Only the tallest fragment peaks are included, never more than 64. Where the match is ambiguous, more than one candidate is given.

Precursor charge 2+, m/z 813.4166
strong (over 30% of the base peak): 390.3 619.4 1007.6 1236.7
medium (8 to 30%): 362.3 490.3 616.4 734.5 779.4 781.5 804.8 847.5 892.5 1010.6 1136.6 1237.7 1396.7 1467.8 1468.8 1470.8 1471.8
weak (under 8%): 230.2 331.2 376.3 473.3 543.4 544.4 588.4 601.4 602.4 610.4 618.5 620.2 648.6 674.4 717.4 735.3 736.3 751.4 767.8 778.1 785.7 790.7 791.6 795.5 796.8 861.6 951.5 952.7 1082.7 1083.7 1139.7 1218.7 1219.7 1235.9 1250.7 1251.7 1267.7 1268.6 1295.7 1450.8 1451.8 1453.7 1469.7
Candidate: (tmt)-C(cam)PEYLDENK(tmt) (99%)
Modifications: a TMT 6/10/11-plex tag on the N-terminus, carbamidomethylation on C1 and a TMT 6/10/11-plex tag on K9; Molecular formula: C65[13C]8H114N14[15N]2O23S; Calculated mass: 1624.8173 Da; Bonds covered: 8 of 8; From protein: Intermembrane lipid transfer protein VPS13A (VPS13A, Q96RL7); Residues: 937-945; Precursor neutral mass: 1624.819 Da; Stretches of unproven order: none
Interpreted peaks:
362.3,a1
376.3,y1
390.3,b1
473.3,y2-NH3
490.3,y2
588.4,a3
601.4,y3-H2O
616.4,b3
619.4,y3
717.4,y4-NH3
734.5,y4
735.3,y4 isotope
779.4,b4
804.8,parent-H2O++
847.5,y5
892.5,b5
1007.6,b6
1010.6,y6
1136.6,b7
1139.7,y7
1218.7,y8-H2O
1236.7,y8
1237.7,y8 isotope
1250.7,b8
1251.7,b8 isotope

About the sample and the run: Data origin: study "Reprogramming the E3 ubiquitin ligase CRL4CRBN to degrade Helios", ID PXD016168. This one is from Homo sapiens. Conditions of this sample: run type: fraction series; strain: Jurkat; material: cells; health: T-cell acute lymphoblastic leukemia cell line; time: 4 hours; tmt channels: vehicle (DMSO) x3, ALV1 1 µM, ALV2 1 µM; fraction: 20. Digest: trypsin. The fragmentation method was CID, and the measurements were made on Orbitrap Fusion Lumos. Fragment m/z values are accurate only to about 0.5.